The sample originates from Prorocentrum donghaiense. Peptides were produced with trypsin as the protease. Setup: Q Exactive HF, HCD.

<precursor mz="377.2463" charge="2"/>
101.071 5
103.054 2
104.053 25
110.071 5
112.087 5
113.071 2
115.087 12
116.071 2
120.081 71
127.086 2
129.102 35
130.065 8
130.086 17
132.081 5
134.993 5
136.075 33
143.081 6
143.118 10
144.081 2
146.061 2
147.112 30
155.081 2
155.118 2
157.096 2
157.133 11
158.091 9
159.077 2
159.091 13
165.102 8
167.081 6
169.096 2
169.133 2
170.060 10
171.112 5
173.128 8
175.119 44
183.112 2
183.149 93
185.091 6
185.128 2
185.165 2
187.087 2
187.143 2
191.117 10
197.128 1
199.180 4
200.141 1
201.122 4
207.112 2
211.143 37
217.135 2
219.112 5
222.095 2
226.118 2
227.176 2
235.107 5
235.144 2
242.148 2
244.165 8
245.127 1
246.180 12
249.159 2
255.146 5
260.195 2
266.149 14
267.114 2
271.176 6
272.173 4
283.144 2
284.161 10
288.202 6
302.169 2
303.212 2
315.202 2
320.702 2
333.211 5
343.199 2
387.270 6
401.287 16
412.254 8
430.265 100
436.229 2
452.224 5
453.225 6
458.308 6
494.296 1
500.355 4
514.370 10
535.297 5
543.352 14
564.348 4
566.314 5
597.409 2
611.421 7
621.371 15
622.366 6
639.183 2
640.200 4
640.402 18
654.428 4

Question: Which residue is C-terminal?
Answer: It is lysine (K).

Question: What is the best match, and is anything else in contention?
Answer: LPIPSVK
Certainty: 99%

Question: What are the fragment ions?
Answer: y1-H2O 129.10; y1-NH3 130.09; y1 147.11; a2 183.15; b2 211.14; y2 246.18; internal PSV-H2O 266.15; internal PSV 284.16; y3-H2O 315.20; y6²⁺ 320.70; y3 333.21; y4-H2O 412.25; y4 430.27; internal PIPSV 494.30; y5 543.35; y6 640.40

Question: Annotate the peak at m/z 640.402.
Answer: The peak at m/z 640.402 comes from y6, that is, the last 6 residues (PIPSVK), charge 1+.

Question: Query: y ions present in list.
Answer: y1, y2, y3, y4, y5 and y6.

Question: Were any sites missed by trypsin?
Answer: No site was missed.

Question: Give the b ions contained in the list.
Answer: b2.